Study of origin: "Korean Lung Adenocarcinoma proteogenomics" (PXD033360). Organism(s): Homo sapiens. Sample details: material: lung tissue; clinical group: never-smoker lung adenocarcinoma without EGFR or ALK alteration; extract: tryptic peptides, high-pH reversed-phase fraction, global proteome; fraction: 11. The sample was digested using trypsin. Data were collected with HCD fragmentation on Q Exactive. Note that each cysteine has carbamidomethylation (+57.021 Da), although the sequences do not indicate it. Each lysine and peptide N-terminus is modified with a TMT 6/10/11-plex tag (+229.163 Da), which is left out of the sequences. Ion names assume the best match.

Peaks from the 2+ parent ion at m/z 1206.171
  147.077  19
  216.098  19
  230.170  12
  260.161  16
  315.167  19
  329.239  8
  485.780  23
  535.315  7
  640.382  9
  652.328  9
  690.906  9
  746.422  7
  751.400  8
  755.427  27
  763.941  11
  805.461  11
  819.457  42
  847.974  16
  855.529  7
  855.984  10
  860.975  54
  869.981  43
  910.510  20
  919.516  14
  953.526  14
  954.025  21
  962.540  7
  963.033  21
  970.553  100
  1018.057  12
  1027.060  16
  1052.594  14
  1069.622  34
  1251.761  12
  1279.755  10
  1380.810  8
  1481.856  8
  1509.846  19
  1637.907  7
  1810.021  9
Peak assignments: 147.077 y(1) | 260.161 y(2) | 329.239 b(1) | 855.529 b(6) | 970.553 b(7) | 1069.622 b(8) | 1279.755 b(10) | 640.382 b(10)++ | 1380.810 b(11) | 690.906 b(11)++ | 1509.846 b(12) | 755.427 b(12)++ | 1637.907 b(13) | 819.457 b(13)++ | 869.981 b(14)++ | 919.516 b(15)++ | 963.033 b(16)++ | 1027.060 b(17)++ | 953.526 b(7)-NH3 | 1052.594 b(8)-NH3 | 746.422 b(12)-H2O++ | 860.975 b(14)-H2O++ | 910.510 b(15)-H2O++ | 954.025 b(16)-H2O++ | 1018.057 b(17)-H2O++ | 1251.761 a(10) | 1481.856 a(12) | 216.098 int(SQ) | 315.167 int(VSQ) | 230.170 tag ion
Rank 1: VALRGEDVPLTEQTVSQVLQ (prob. 99%)
Formula: C102[13C]4H180N27[15N]O35
Matched intensity: 85%
Cleavages seen: 14 of 19
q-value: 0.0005
From protein: Coatomer subunit zeta-1 (COPZ1, P61923)
Residues: 146-165
Protein's organism: Homo sapiens
Measured neutral mass: 2410.327 Da
Peptide ends: one end was not made by the enzyme
Order taken from the database: A2-E6, P9-L10